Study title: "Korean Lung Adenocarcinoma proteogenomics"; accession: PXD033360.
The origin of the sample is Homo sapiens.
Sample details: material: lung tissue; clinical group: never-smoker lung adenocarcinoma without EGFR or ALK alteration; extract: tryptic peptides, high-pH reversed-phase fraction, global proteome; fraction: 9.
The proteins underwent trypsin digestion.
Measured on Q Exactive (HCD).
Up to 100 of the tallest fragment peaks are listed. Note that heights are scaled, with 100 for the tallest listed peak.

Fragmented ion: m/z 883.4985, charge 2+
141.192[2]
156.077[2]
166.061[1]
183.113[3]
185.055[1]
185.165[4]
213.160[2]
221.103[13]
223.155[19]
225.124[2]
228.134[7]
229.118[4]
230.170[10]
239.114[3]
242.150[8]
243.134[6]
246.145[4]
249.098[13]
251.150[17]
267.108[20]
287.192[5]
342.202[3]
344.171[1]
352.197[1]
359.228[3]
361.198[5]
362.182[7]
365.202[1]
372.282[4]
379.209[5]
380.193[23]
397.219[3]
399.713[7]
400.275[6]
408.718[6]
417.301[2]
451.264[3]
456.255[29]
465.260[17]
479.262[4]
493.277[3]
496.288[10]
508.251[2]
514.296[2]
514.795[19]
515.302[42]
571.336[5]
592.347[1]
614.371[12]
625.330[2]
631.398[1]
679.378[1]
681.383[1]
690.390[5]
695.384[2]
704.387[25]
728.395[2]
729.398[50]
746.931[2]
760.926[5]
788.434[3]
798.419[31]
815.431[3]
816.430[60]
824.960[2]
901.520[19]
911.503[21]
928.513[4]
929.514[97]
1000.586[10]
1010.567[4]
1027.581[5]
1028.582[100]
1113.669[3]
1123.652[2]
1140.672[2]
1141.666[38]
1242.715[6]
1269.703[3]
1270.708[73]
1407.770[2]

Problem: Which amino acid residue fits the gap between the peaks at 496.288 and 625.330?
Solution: They sit 129.042 apart, and that matches glutamate (E) (residue mass 129.043).

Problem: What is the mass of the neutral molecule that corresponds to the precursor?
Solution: The expression (m/z − 1.00728) × 2 evaluates to 1764.982 Da.

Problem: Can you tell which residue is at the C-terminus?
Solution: V = valine.

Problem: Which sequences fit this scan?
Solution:
1. (+229.16)-GLDVDSLVIEHIQV: almost certain, 99%

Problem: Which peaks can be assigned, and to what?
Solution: 1028.582 is b8, 929.514 is b7, 1270.708 is b10, 816.430 is b6, 729.398 is b5, 515.302 is b3, 1141.666 is b9, 798.419 is b6-H2O, 704.387 is b11++, 380.193 is IEH internal, 911.503 is b7-H2O, 267.108 is EH internal, 901.520 is a7, 223.155 is HI-CO internal, 251.150 is HI internal, 249.098 is EH-H2O internal, 614.371 is b4, 1000.586 is a8, 496.288 is y4, 230.170 is cleaved tag, 242.150 is IQ internal, 228.134 is y2-H2O, 362.182 is IEH-H2O internal, 400.275 is b2, 1242.715 is a10, 243.134 is IE internal, 287.192 is b1, 379.209 is HIQ internal, 760.926 is b12++, 246.145 is y2, 229.118 is y2-NH3, 479.262 is y4-NH3, 1010.567 is b8-H2O, 372.282 is a2, 185.165 is LV-CO internal, 239.114 is EH-CO internal, 788.434 is a6, 342.202 is y3-NH3, 359.228 is y3, 493.277 is IEHI internal, 1113.669 is a9, 213.160 is LV internal, 508.251 is EHIQ internal, 824.960 is b13++, 625.330 is y5, 225.124 is IE-H2O internal, 695.384 is b11-H2O++, 1123.652 is b9-H2O, 1407.770 is b11